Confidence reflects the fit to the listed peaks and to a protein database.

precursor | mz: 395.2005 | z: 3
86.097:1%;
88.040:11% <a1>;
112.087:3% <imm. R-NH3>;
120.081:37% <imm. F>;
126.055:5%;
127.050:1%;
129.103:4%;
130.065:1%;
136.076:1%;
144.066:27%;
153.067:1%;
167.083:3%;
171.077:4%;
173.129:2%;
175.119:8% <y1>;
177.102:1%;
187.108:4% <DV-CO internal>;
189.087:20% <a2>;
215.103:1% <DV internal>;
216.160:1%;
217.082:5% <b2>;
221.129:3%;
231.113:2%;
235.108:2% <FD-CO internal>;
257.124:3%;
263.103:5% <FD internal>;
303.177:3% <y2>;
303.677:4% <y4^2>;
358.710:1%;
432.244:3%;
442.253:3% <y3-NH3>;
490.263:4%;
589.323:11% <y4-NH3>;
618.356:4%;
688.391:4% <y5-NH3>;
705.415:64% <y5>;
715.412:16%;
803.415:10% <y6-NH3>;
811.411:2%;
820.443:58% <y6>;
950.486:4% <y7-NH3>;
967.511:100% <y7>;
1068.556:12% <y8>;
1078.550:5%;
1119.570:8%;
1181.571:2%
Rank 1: DTFDVFRQR
Posterior probability: 0.99
Runners-up: none in contention
PTMs: none
Theoretical neutral mass: 1182.5782 Da
Intensity explained: 78%
Backbone bonds with an ion: 7 of 8
Protein: SURP and G-patch domain-containing protein 2 (SUGP2, Q8IX01)
Species: Homo sapiens
Observed mass: 1182.580 Da

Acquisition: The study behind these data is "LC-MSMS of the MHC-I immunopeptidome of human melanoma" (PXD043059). The biological source of the sample is Homo sapiens. Recorded for this sample: extract: MHC class I immunoprecipitated peptides. Take into account that no protease digestion was applied to these peptides. The instrument was orbitrap.